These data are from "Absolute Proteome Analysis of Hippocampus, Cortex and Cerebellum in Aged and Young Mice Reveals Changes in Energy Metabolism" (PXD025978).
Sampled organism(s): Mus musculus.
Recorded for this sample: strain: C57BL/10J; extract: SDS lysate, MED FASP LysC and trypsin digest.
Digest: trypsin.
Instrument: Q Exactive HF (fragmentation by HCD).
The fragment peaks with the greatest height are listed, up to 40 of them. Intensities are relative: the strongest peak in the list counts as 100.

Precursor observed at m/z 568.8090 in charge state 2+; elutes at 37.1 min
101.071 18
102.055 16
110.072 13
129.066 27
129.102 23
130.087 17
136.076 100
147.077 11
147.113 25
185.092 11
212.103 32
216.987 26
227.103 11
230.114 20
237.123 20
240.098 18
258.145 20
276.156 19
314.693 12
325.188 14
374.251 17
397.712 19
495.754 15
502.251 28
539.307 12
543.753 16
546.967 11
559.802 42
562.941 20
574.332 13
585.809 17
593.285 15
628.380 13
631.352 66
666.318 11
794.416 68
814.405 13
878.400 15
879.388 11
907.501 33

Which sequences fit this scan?
1) QTIYGAEARK: 99%

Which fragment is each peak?
y1 = 147.113; y3 = 374.251; y5 = 574.332; y6 = 631.352; y7 = 794.416; y7++ = 397.712; y8 = 907.501; b2 = 230.114; b9++ = 495.754; y1-H2O = 129.102; y1-NH3 = 130.087; b2-H2O = 212.103; b3-H2O = 325.188; a1 = 101.071; p-H2O++ = 559.802; internal GA = 129.066; E immonium = 102.055; Y immonium = 136.076

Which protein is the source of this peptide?
Succinate dehydrogenase [ubiquinone] flavoprotein subunit, mitochondrial (Sdha, Q8K2B3), residues 577 to 586.

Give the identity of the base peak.
m/z 136.076 corresponds to Y immonium, i.e. the immonium ion of tyrosine.